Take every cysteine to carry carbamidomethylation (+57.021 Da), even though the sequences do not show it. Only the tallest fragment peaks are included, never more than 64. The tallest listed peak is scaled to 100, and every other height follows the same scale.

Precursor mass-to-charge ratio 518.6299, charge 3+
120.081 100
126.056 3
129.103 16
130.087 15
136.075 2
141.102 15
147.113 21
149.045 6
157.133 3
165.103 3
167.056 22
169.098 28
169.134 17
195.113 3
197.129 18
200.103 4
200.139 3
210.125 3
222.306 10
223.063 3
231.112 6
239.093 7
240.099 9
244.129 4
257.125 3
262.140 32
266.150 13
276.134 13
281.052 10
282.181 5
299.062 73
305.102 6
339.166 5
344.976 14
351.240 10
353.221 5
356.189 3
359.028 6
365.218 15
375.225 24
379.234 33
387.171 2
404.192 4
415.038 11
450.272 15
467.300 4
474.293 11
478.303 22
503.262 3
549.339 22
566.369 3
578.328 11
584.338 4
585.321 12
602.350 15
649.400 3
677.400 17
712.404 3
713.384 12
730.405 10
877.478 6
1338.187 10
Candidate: VPPAIAQFQQVLDK
Confidence in the match: 99%
Mods: none; Formula: C72H116N18O20; Monoisotopic mass: 1552.8613 Da; Precursor mass error: +4.2 ppm; Bond coverage: 11 of 13; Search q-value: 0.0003; Protein: 60S ribosomal protein L8 (SMACR_03419, A0A8S8ZCL8); Position in protein: 74-87; Observed mass: 1552.868 Da; Order not shown by the fragments: V1-P2, P3-A4
Fragment ions: 120.08 imm. F, 129.10 y1-H2O, 130.09 y1-NH3, 141.10 PA-CO internal, 147.11 y1, 169.10 PA internal, 169.13 a2, 195.11 PP internal, 197.13 b2, 200.10 AQ internal, 244.13 y2-H2O, 257.13 QQ internal, 262.14 y2, 266.15 PPA internal, 276.13 QF internal, 282.18 PAI internal, 353.22 PAIA internal, 365.22 b4, 375.23 y3, 379.23 PPAI internal, 404.19 QFQ internal, 450.27 PPAIA internal, 474.29 y4, 478.30 b5, 503.26 FQQV internal, 549.34 b6, 578.33 PPAIAQ internal, 584.34 y5-H2O, 585.32 y5-NH3, 602.35 y5, 649.40 a7, 677.40 b7, 712.40 y6-H2O, 713.38 y6-NH3, 730.41 y6, 877.48 y7

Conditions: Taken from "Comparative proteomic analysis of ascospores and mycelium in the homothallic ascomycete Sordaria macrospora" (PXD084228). Material from Sordaria macrospora was analysed. The sample: genotype: wild type; medium: SWG medium. The proteins had been digested by trypsin. The mass spectrometer used was Q Exactive HF, with HCD as the fragmentation method.